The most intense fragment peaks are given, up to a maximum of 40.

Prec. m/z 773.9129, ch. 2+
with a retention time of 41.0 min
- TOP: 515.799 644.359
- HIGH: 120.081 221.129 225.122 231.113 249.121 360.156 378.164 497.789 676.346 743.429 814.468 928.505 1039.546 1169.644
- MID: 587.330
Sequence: FTELQNAVGPEITK (very strong, 99%)
Mods: none
Chemical formula: C69H111N17O23
Monoisotopic mass: 1545.8039 Da
Mass error: +4.8 ppm
From protein: Ppp2r1a-prov protein (ppp2r1a.L, Q7ZWS7)
Residues: 267-280
Protein's organism: Xenopus laevis
Annotated peaks: imm F 120.08, a2 221.13, b2-H2O 231.11, b2 249.12, b3-H2O 360.16, b3 378.16, y5 587.33, y6 644.36, y7 743.43, y8 814.47, y9 928.51, y10-NH3 1039.55, y11 1169.64

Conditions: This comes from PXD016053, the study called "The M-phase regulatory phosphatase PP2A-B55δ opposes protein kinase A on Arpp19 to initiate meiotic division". The biological material was derived from Xenopus laevis. The peptides come from proteins digested with trypsin. Instrument | Q Exactive Plus.